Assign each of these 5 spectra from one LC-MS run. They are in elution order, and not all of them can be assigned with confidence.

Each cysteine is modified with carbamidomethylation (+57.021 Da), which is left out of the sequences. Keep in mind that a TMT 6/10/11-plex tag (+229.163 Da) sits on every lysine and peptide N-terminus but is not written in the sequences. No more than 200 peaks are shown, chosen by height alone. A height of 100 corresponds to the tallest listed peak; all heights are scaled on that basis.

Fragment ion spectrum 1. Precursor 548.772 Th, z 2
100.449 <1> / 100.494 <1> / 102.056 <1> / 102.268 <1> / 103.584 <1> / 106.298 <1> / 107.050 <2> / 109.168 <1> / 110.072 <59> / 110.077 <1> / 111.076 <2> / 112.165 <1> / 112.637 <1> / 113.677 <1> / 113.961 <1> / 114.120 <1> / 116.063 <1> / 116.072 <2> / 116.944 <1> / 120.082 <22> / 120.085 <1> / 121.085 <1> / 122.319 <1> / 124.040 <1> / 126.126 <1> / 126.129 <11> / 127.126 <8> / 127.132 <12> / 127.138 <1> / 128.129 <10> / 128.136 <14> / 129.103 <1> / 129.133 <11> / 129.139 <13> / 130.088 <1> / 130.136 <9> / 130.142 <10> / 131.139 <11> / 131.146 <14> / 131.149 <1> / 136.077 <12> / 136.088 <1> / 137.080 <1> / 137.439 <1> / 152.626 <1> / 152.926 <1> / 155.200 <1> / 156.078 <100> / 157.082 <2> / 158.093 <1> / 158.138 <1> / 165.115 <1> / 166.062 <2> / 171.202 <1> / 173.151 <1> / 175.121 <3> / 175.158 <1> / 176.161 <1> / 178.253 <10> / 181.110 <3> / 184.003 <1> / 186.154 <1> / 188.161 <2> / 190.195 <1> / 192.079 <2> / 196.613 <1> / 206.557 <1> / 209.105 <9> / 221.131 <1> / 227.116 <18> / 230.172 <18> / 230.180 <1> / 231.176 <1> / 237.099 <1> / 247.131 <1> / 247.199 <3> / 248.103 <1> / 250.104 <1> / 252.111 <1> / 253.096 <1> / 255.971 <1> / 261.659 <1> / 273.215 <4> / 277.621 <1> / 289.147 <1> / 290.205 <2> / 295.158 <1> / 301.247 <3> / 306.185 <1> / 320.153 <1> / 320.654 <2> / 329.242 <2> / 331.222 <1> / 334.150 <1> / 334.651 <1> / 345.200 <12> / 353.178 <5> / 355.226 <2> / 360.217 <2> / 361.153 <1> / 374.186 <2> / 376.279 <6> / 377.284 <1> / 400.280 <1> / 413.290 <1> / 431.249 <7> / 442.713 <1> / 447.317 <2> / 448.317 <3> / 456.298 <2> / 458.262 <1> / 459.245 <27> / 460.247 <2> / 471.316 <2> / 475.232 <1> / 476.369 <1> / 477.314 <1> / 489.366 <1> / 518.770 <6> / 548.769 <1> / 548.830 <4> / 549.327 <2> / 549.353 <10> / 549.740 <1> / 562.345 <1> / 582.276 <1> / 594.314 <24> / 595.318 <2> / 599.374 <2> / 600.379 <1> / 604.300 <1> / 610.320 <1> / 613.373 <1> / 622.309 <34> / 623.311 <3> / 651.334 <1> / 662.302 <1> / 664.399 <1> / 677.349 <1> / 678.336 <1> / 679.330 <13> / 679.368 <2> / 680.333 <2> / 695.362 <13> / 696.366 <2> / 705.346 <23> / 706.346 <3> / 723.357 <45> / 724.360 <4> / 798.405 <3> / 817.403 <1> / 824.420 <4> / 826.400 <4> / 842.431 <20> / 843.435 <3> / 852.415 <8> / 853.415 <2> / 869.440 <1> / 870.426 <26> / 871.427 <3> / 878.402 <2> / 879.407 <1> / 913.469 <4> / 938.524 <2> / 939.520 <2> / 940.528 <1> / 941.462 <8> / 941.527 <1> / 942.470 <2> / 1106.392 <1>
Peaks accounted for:
156.08,y1
227.12,y2
374.19,y3
475.23,y4
345.20,b1
459.25,b2
622.31,b3
723.36,b4
870.43,b5
941.46,b6
209.11,y2-H2O
604.30,b3-H2O
705.35,b4-H2O
852.42,b5-H2O
431.25,a2
594.31,a3
695.36,a4
842.43,a5
913.47,a6
548.77,precursor^2+
110.07,imm. H
120.08,imm. F
136.08,imm. Y
230.17,whole tag
126.13,reporter
126.13,reporter
127.13,reporter
127.13,reporter
127.14,reporter
128.13,reporter
128.14,reporter
129.13,reporter
129.14,reporter
130.14,reporter
130.14,reporter
131.14,reporter
131.15,reporter
131.15,reporter
111.08,imm. H isotope
121.09,imm. F isotope
137.08,imm. Y isotope
157.08,y1 isotope
231.18,whole tag isotope
460.25,b2 isotope
595.32,a3 isotope
623.31,b3 isotope
696.37,a4 isotope
706.35,b4-H2O isotope
724.36,b4 isotope
843.44,a5 isotope
853.42,b5-H2O isotope
871.43,b5 isotope
942.47,b6 isotope
Candidates: {"DNYTFAH": "98%"}

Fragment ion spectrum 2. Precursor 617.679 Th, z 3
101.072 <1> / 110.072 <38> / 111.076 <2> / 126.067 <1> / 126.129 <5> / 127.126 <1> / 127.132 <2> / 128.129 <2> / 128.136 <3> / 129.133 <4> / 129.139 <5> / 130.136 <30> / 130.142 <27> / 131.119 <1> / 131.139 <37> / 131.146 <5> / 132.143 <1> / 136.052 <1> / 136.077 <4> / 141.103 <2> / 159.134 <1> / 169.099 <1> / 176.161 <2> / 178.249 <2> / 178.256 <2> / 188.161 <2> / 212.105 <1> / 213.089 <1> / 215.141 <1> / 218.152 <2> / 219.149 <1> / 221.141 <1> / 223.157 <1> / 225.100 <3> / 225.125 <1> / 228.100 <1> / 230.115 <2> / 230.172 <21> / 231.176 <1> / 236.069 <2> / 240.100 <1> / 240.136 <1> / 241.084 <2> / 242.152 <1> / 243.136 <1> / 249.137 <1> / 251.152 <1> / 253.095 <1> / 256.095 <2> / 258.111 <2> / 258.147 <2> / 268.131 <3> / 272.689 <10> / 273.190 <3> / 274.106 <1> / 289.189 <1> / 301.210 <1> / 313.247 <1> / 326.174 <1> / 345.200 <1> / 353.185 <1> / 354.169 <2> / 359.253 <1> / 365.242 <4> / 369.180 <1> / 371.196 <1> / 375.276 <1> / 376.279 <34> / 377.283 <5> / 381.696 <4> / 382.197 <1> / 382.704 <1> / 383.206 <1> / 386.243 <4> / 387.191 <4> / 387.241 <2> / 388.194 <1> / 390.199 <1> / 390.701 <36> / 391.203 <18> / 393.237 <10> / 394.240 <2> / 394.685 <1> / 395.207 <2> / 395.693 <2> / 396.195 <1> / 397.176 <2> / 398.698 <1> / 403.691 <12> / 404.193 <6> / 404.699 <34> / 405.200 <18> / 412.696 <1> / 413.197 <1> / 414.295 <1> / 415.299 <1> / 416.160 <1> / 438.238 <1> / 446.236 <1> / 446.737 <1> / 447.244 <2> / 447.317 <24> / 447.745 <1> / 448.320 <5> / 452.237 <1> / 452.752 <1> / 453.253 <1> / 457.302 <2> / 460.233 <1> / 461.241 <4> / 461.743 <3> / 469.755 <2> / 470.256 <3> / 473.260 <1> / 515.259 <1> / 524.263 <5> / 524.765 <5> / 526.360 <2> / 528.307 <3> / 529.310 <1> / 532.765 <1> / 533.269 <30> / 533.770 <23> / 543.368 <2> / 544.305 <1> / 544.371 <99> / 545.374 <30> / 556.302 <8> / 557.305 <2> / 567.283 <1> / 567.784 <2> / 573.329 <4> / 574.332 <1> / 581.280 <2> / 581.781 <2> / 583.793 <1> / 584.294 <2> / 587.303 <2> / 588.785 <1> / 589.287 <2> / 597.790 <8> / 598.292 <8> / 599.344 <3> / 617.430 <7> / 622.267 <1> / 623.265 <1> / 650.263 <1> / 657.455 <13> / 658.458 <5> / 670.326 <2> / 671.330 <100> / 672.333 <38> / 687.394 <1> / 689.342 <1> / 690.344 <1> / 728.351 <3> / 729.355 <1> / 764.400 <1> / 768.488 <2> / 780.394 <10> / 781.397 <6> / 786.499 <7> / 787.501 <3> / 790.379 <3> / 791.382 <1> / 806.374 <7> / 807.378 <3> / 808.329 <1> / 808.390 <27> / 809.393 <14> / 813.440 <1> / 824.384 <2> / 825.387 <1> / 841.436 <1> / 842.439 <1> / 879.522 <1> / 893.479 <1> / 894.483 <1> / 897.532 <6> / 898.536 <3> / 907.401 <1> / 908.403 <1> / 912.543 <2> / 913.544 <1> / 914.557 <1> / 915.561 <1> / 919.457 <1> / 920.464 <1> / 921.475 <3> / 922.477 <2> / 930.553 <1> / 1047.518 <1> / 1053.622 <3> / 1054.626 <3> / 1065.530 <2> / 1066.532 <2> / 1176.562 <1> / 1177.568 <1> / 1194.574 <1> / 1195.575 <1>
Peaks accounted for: -
Candidates: no confident match

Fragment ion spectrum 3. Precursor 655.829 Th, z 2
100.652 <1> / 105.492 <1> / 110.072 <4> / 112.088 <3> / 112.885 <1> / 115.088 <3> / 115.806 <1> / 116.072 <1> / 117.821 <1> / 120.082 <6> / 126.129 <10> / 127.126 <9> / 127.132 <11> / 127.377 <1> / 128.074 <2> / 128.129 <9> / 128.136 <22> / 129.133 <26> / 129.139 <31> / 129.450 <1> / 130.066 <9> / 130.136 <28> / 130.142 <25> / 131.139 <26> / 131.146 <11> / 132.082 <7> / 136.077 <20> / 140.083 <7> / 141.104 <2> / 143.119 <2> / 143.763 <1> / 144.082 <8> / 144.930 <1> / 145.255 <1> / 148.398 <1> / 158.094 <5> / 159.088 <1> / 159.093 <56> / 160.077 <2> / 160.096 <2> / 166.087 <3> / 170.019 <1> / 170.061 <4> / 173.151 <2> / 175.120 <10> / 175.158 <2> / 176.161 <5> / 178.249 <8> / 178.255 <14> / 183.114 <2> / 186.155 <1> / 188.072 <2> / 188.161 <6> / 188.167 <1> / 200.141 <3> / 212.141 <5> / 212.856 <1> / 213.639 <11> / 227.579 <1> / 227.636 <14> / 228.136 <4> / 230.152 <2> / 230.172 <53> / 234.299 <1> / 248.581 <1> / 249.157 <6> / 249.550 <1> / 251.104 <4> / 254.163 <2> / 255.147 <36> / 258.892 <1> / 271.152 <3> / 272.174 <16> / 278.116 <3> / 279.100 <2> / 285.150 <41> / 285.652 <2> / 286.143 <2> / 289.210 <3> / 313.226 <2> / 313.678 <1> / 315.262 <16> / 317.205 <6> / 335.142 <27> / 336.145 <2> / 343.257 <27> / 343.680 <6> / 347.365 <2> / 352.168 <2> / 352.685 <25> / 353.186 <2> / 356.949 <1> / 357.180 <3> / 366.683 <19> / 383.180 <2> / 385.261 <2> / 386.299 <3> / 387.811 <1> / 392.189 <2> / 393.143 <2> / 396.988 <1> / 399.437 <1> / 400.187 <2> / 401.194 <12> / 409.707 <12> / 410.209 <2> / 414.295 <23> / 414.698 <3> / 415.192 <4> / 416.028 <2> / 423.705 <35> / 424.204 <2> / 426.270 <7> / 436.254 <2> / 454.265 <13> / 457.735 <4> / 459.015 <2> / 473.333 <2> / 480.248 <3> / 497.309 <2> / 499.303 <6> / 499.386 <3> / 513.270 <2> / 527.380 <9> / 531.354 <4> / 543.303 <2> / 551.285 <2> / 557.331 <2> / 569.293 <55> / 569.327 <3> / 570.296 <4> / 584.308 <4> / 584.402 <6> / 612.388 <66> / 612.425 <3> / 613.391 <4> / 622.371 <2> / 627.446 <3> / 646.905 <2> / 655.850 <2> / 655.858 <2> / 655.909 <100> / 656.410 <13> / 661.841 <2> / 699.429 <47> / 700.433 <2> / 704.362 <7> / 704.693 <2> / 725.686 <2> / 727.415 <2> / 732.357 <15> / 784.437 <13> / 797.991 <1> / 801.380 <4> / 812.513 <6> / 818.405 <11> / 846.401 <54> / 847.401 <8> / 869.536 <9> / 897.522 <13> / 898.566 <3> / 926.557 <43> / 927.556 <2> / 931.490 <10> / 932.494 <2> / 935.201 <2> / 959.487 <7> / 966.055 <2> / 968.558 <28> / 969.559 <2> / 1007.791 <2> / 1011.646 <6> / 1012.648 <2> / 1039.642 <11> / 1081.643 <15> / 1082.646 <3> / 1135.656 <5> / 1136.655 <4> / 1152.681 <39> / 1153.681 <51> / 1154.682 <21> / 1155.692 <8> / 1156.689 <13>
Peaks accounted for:
166.09,y1
352.17,y2
317.21,b1
454.27,b2
569.29,b3
732.36,b4
366.68,b4^2+
846.40,b5
423.71,b5^2+
959.49,b6
480.25,b6^2+
436.25,b2-H2O
551.29,b3-H2O
414.70,b5-H2O^2+
415.19,b5-NH3^2+
289.21,a1
426.27,a2
704.36,a4
818.41,a5
931.49,a6
393.14,int DYN
110.07,imm. H
120.08,imm. F
136.08,imm. Y
159.09,imm. W
230.17,whole tag
126.13,reporter
127.13,reporter
127.13,reporter
128.13,reporter
128.14,reporter
129.13,reporter
129.14,reporter
130.14,reporter
130.14,reporter
131.14,reporter
131.15,reporter
160.10,imm. W isotope
424.20,b5^2+ isotope
570.30,b3 isotope
847.40,b5 isotope
932.49,a6 isotope
Candidates: {"SHDYNIWF": "99%"}

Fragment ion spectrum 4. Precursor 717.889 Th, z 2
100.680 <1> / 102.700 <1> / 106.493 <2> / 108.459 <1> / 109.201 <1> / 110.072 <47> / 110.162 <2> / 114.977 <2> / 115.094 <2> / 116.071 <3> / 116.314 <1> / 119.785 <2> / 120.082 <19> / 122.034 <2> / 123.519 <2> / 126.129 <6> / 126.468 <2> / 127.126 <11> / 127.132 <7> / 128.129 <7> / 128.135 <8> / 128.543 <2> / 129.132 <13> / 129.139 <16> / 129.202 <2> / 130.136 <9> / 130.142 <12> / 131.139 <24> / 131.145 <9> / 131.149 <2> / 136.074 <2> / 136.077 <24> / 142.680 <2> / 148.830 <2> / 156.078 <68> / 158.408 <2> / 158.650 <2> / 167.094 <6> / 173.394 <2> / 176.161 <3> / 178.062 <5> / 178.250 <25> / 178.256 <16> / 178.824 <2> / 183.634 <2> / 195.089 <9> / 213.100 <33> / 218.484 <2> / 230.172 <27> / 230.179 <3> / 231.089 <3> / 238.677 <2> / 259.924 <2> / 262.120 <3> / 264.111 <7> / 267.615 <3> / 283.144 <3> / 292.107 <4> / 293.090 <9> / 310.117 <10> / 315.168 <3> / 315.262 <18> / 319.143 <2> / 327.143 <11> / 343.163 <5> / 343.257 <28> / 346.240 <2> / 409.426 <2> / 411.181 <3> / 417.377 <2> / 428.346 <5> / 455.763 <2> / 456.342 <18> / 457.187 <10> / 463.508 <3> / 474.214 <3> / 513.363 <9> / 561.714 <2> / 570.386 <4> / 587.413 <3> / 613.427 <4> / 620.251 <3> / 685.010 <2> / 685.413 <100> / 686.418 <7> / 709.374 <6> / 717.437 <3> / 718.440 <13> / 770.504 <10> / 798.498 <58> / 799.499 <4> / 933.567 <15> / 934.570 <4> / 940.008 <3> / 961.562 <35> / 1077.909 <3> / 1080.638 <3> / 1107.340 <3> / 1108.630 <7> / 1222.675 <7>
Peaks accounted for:
156.08,y1
213.10,y2
327.14,y3
474.21,y4
319.14,y5^2+
343.26,b1
456.34,b2
513.36,b3
570.39,b4
685.41,b5
798.50,b6
961.56,b7
1108.63,b8
1222.68,b9
195.09,y2-H2O
310.12,y3-NH3
457.19,y4-NH3
620.25,y5-NH3
315.26,a1
428.35,a2
770.50,a6
933.57,a7
1080.64,a8
709.37,precursor-NH3^2+
262.12,int FN
343.16,int IGGD
110.07,imm. H
120.08,imm. F
136.08,imm. Y
230.17,whole tag
126.13,reporter
127.13,reporter
127.13,reporter
128.13,reporter
128.14,reporter
129.13,reporter
129.14,reporter
130.14,reporter
130.14,reporter
131.14,reporter
131.15,reporter
131.15,reporter
686.42,b5 isotope
799.50,b6 isotope
934.57,a7 isotope
Candidates: {"LIGGDLYFNGH": "99%"}

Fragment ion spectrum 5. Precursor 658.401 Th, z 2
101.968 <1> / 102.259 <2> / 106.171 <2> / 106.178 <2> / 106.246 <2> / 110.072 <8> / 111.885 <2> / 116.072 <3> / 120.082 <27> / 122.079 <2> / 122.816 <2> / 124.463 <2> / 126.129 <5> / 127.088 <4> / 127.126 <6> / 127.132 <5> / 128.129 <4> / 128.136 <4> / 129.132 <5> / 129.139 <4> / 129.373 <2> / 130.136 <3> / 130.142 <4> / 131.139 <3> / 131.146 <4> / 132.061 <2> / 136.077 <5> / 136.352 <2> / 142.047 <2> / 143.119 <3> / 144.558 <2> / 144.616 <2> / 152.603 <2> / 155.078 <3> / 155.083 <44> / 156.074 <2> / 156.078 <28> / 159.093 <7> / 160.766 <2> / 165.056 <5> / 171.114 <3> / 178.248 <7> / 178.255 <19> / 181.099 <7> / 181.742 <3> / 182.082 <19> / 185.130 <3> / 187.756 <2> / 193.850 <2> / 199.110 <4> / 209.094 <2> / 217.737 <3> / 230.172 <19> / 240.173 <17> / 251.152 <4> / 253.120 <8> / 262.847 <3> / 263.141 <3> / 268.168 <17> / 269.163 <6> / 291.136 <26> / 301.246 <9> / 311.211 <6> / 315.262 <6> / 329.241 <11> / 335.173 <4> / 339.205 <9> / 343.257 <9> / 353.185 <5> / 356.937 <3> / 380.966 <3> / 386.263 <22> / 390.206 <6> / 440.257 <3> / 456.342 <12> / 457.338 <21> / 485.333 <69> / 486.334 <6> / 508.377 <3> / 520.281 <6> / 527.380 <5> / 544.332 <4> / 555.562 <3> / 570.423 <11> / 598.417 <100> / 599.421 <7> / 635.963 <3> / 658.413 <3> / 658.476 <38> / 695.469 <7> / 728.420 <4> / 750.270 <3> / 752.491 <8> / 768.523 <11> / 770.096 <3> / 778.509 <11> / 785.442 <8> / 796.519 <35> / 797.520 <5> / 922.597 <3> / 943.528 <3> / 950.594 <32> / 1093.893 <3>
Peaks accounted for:
182.08,y1
253.12,y2
520.28,y5
329.24,b1
386.26,b2
485.33,b3
598.42,b4
695.47,b5
796.52,b6
950.59,b8
778.51,b6-H2O
301.25,a1
457.34,a3
570.42,a4
768.52,a6
922.60,a8
127.09,int PG-CO
143.12,int GI-CO
155.08,int PG
171.11,int GI
181.10,int PT-H2O
185.13,int IA
199.11,int PT
268.17,int PGI
339.21,int PGIA
353.19,int PTPG
136.08,imm. Y
230.17,whole tag
126.13,reporter
127.13,reporter
127.13,reporter
128.13,reporter
128.14,reporter
129.13,reporter
129.14,reporter
130.14,reporter
130.14,reporter
131.14,reporter
131.15,reporter
486.33,b3 isotope
599.42,b4 isotope
797.52,b6 isotope
Candidates: {"VGVLPTPGIAY": "99%"}

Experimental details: The sample material stems from Desulfitobacterium hafniense DCB-2. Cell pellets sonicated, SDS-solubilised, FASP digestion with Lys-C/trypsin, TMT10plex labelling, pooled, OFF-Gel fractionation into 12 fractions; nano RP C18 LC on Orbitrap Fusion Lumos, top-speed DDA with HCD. Digestion protease: trypsin. Acquisition: HCD on Orbitrap Fusion Lumos.